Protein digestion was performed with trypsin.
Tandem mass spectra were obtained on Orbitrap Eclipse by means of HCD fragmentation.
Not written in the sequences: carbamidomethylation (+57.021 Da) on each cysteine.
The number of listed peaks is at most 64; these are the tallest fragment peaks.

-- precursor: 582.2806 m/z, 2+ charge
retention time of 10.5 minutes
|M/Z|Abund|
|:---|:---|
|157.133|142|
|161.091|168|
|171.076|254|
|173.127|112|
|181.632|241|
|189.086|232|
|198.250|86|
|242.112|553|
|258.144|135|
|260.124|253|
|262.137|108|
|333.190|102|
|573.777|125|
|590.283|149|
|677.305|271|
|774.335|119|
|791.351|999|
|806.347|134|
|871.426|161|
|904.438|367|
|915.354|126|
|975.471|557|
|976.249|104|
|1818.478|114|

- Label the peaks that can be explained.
  262.137 -> y2 | 590.283 -> y5 | 677.305 -> y6 | 791.351 -> y7 | 904.438 -> y8 | 975.471 -> y9 | 189.086 -> b2 | 260.124 -> b3 | 774.335 -> y7-NH3 | 171.076 -> b2-H2O | 242.112 -> b3-H2O | 161.091 -> a2 | 573.777 -> precursor-NH3^2

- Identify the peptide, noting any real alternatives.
  TSALNSDNVDK
Assignment confidence: almost certain